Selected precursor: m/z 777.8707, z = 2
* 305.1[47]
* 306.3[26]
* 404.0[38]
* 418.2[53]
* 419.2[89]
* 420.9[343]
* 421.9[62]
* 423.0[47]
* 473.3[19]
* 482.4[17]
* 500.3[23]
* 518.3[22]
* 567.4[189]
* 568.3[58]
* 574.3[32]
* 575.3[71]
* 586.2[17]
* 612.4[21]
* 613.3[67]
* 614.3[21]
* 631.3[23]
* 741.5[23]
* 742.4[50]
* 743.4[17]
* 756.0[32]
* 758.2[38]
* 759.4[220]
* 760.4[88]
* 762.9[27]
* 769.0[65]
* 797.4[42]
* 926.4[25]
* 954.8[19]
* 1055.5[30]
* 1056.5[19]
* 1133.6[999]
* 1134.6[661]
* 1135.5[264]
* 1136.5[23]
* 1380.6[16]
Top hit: SAANREEYMATVGR 90%
Chemical formula: C63H103N21O23S
Theoretical neutral mass: 1553.7256 Da
Error: +0.8 ppm
Explained intensity: 8%
Source protein: Small ribosomal subunit protein uS3 C-terminal domain-containing protein (CHLRE_11g467702v5, A0A2K3D7R0)
Protein positions: 372-385
Precursor neutral mass: 1553.727 Da
Ion assignments: b5-H2O 482.4 | b5 500.3 | b6-NH3 612.4 | b7-NH3 741.5 | b7 758.2 | parent-H2O++ 769.0 | y7 797.4 | y8 926.4 | y9 1055.5 | y9 isotope 1056.5 | b13 1380.6

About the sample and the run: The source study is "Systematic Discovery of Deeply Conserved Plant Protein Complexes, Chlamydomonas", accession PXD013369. Derived from Chlamydomonas reinhardtii. Sample conditions: run type: fraction series; strain: UTEX 2337 (cell wall-less); material: whole cells; extract: nuclear extract (CelLytic PN kit); method: size exclusion fractionation (BioSep-SEC-s4000), Orbitrap Fusion; fraction: 14. Protease used: trypsin. Fragment tolerance: 0.5 m/z.